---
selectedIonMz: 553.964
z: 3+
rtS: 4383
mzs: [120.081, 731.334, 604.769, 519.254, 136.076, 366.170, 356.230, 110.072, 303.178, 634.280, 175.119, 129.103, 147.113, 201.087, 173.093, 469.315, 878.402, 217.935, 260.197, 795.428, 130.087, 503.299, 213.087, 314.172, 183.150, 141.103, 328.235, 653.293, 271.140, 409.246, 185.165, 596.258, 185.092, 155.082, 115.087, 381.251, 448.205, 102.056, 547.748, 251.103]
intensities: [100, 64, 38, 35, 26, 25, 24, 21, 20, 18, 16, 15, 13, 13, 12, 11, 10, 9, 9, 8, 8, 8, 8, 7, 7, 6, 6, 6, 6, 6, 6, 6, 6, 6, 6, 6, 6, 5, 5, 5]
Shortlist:
* EALLK[GG]IFPDSEQR: 99%
Modifications: a diglycine remnant of ubiquitin on K5; Bonds covered: 8 of 12; Source protein: NEDD4-binding protein 1 (N4BP1, O75113); Residues: 859-871; Species: Homo sapiens; Observed mass: 1658.870 Da
Ions assigned: 175.119 = y1 +R, 303.178 = y2 +Q, 519.254 = y4 +SE, 634.280 = y5 +D, 731.334 = y6 +P, 366.170 = y6(2+), 878.402 = y7 +F, 201.087 = b2 +EA, 314.172 = b3 +L, 409.246 = b4-H2O, 102.056 = a1, 173.093 = a2, 185.092 = internal PD-CO, 213.087 = internal PD, 328.235 = internal LK[GG]-CO, 356.230 = internal LK[GG], 469.315 = internal LLK[GG], 503.299 = internal K[GG]IF, 120.081 = F immonium

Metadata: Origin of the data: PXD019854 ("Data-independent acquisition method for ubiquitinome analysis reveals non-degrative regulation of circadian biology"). Source organism: Homo sapiens. The sample: strain: U2OS; material: cells; treatment: MG132 (proteasome inhibitor); dose: 10 µM; time: 4 h; medium: DMEM with 10% fetal bovine serum; extract: diGly (K-ε-GG) antibody enrichment; fraction: pool P1. Protease for the digest: trypsin. Instrument used: Q Exactive. Fragmentation used: HCD.